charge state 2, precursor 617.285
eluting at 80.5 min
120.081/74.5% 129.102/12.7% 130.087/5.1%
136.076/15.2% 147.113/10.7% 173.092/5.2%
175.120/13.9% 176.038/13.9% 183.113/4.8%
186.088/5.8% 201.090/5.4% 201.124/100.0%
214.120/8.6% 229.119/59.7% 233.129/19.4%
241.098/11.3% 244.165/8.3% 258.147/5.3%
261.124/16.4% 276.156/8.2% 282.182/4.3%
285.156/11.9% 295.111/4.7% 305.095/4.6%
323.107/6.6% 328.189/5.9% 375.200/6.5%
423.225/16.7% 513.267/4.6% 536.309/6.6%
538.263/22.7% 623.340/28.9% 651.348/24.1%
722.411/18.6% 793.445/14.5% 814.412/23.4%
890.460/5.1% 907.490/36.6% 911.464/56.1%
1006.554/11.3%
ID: [Formyl]-M[Oxidation]FPYIYAER
Confidence: 90%
Other possibilities: none in contention
Elemental formula: C58H80N12O16S; Share of listed intensity explained: 39%; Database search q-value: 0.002; Stretches of unproven order: A7-E8
Fragment ions:
imm. F	120.081
imm. Y	136.076
y1	175.120
b1	176.038
y4-NH3^2	261.124
a2	295.111
b2-H2O	305.095
b2	323.107
y3	375.200
y4	538.263
y5	651.348
y6	814.412
y7	911.464

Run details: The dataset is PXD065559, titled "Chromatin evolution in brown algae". The sample: organism: Undaria pinnatifida; medium: Provasoli enriched seawater; extract: acid-extracted histones, in-gel trypsin digest; method: Orbitrap Astral, data-dependent acquisition. Proteins were subjected to digestion with trypsin. Ion dissociation was performed by HCD.